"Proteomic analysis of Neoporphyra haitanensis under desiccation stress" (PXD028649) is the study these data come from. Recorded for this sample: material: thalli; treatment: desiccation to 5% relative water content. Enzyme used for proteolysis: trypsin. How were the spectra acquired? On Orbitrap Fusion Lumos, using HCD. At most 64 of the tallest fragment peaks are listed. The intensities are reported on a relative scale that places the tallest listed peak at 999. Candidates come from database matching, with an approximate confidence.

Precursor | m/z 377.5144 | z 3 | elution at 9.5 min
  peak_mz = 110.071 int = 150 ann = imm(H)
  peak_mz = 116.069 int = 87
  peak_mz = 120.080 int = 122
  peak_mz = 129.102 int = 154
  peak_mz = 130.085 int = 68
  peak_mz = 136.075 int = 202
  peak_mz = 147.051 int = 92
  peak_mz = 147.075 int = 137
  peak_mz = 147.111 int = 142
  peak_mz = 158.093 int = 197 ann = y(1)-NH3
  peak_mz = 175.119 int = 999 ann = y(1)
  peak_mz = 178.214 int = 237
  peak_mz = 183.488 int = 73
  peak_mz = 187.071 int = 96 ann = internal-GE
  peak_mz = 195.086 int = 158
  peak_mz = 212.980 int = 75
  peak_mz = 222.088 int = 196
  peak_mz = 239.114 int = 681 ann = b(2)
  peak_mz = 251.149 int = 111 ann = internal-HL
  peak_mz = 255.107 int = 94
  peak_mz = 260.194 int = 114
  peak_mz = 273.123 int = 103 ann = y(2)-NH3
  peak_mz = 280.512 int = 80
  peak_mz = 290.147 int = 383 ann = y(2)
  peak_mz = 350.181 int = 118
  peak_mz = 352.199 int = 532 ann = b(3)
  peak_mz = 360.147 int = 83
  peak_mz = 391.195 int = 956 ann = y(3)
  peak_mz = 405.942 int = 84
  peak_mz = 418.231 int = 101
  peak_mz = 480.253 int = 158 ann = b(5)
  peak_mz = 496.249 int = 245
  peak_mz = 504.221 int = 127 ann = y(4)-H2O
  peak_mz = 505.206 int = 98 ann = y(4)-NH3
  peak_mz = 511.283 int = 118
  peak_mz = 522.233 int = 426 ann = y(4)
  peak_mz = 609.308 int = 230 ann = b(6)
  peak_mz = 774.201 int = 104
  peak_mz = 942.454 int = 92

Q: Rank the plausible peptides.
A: THLAGEMTDR
Match confidence: 0.99